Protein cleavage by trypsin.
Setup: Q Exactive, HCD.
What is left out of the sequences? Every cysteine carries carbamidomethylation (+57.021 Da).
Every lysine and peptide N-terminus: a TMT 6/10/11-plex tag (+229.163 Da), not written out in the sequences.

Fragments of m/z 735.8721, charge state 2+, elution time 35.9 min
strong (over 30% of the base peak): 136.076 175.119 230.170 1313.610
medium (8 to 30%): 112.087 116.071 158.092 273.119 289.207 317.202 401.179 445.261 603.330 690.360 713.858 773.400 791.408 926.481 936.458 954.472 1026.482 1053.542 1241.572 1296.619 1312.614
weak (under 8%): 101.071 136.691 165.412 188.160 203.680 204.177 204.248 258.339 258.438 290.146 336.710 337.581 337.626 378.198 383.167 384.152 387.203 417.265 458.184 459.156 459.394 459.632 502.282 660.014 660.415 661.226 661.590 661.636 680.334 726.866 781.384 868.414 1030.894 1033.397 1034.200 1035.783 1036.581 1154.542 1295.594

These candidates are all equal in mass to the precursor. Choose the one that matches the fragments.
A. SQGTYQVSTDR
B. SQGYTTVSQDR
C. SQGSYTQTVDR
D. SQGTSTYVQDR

Best fit: D

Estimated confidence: 99%
Matched peaks: 101.071 -> Q immonium; 112.087 -> R-NH3 immonium; 136.076 -> Y immonium; 158.092 -> y1-NH3; 175.119 -> y1; 230.170 -> intact tag; 273.119 -> y2-NH3; 289.207 -> a1; 290.146 -> y2; 317.202 -> b1; 401.179 -> y3-NH3; 417.265 -> a2; 445.261 -> b2; 502.282 -> b3; 603.330 -> b4; 680.334 -> y5; 690.360 -> b5; 726.866 -> precursor-H2O 2+; 773.400 -> b6-H2O; 781.384 -> y6; 791.408 -> b6; 868.414 -> y7; 926.481 -> a7; 936.458 -> b7-H2O; 954.472 -> b7; 1026.482 -> y9; 1053.542 -> b8; 1154.542 -> y10; 1296.619 -> b10